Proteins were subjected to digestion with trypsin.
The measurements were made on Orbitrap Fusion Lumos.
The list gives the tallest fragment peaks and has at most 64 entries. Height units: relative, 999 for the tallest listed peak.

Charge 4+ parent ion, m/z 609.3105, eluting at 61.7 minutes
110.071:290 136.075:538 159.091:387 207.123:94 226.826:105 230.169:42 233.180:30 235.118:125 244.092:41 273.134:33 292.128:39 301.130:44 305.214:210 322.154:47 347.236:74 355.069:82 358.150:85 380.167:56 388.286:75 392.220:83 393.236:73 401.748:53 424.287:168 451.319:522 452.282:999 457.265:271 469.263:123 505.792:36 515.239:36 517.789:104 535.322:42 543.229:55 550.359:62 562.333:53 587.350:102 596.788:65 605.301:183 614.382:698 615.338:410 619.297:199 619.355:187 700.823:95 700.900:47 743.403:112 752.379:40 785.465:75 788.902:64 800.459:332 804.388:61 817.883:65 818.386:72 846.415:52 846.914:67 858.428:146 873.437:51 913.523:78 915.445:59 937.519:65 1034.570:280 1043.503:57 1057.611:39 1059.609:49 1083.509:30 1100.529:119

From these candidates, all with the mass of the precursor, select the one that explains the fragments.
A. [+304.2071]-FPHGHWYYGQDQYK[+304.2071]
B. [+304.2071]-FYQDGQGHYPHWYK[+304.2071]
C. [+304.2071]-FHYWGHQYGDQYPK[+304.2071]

Answer: B
Number of matched b and y ions: 6 for A, 19 for B and 2 for C.

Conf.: 99%
Assigned peaks: 110.071 -> Imm-H, 136.075 -> Imm-Y, 159.091 -> Imm-W, 207.123 -> int. PH-CO, 235.118 -> int. PH, 244.092 -> int. QD, 273.134 -> int. HY-CO, 292.128 -> int. YQ, 301.130 -> int. HY, 305.214 -> whole tag, 358.150 -> int. GHY, 380.167 -> int. GQGH, 392.220 -> y3-NH3^2+, 424.287 -> a1, 451.319 -> y1, 452.282 -> b1, 469.263 -> y4^2+, 517.789 -> y5^2+, 587.350 -> a2, 614.382 -> y2, 615.338 -> b2, 619.297 -> b8^2+, 700.823 -> b9^2+, 743.403 -> b3, 788.902 -> y10^2+, 800.459 -> y3, 817.883 -> b11^2+, 818.386 -> b11^2+ iso1, 846.415 -> y11^2+, 846.914 -> y11^2+ iso1, 858.428 -> b4, 915.445 -> b5, 937.519 -> y4, 1034.570 -> y5, 1043.503 -> b6, 1083.509 -> b7-NH3, 1100.529 -> b7